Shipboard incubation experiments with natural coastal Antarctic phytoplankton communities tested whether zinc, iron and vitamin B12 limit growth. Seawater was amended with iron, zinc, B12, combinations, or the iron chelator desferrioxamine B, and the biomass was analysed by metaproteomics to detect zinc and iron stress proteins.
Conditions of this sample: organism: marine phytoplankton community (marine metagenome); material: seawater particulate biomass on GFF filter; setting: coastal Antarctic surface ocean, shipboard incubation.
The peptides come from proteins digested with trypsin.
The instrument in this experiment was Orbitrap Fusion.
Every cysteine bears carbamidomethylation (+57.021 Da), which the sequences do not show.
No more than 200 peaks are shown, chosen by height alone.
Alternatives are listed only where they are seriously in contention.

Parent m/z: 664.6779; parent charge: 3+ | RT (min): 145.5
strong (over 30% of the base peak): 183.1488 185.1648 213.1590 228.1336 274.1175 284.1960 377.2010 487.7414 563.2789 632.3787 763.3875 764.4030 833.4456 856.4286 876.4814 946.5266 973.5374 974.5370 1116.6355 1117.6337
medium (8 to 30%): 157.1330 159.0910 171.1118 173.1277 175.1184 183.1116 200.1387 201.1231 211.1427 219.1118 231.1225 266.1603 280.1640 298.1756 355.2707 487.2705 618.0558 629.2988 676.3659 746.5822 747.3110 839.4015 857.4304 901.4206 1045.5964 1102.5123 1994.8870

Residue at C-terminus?
Lysine, i.e. K.

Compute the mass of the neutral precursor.
(m/z − 1.00728) × 3 = 1991.012 Da.

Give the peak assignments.
159.0910 [W immonium], 266.1603 [b2], 280.1640 [internal PIS-H2O], 298.1756 [internal PIS], 377.2010 [y3], 487.2705 [y8++], 563.2789 [y4], 629.2988 [b5], 676.3659 [y5], 763.3875 [y6], 839.4015 [b7-NH3], 856.4286 [b7], 857.4304 [b7 isotope], 876.4814 [y7], 973.5374 [y8], 974.5370 [y8 isotope]

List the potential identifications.
  KHSEFINYPISLWTEK [very strong]